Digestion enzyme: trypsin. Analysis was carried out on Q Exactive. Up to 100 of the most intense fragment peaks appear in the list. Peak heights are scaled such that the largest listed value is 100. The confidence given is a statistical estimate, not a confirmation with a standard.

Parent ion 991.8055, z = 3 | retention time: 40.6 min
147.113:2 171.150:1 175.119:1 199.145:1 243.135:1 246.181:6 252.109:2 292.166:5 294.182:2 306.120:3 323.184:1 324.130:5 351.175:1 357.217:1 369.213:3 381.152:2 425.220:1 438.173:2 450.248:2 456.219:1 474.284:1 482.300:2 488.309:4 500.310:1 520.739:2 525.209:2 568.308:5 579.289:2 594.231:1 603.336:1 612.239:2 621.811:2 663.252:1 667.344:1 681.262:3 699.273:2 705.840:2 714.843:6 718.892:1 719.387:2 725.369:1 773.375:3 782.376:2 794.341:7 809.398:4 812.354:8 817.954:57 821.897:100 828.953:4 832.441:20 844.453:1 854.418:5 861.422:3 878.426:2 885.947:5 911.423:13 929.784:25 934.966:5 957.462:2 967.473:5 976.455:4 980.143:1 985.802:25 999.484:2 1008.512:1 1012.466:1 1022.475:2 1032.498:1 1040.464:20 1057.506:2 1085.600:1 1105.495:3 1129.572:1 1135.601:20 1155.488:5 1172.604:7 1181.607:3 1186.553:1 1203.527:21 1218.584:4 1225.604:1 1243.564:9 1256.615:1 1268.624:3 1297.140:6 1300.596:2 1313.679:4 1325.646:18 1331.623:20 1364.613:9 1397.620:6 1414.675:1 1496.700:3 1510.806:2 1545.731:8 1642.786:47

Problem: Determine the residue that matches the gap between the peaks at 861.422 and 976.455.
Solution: The residue mass of aspartate (D) is 115.027, which matches the gap of 115.033.

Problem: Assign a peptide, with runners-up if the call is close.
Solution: ADHGGSSSIVEYKPPVMLEDEEDLEVK - 99%

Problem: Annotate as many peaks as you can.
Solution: {"147.113": "y1", "246.181": "y2", "488.309": "y4", "603.336": "y5", "861.422": "y7", "976.455": "y8", "1105.495": "y9", "1218.584": "y10", "1545.731": "y13", "773.375": "y13(2+)", "1642.786": "y14", "821.897": "y14(2+)", "885.947": "y15(2+)", "967.473": "y16(2+)", "1181.607": "y20(2+)", "1268.624": "y22(2+)", "1297.140": "y23(2+)", "1325.646": "y24(2+)", "929.784": "y25(3+)", "324.130": "b3", "381.152": "b4", "438.173": "b5", "525.209": "b6", "612.239": "b7", "699.273": "b8", "812.354": "b9", "911.423": "b10", "456.219": "b10(2+)", "1040.464": "b11", "520.739": "b11(2+)", "1203.527": "b12", "1331.623": "b13", "714.843": "b14(2+)", "878.426": "b17(2+)", "934.966": "b18(2+)", "999.484": "b19(2+)", "1243.564": "b23(2+)", "1364.613": "b25(2+)", "357.217": "y3-H2O", "1129.572": "y19-NH3(2+)", "1172.604": "y20-H2O(2+)", "306.120": "b3-H2O", "594.231": "b7-H2O", "681.262": "b8-H2O", "794.341": "b9-H2O", "705.840": "b14-H2O(2+)", "1012.466": "a11", "985.802": "p-H2O(3+)", "243.135": "int LE", "252.109": "int HGG", "292.166": "int YK", "294.182": "int PPV", "425.220": "int PPVM"}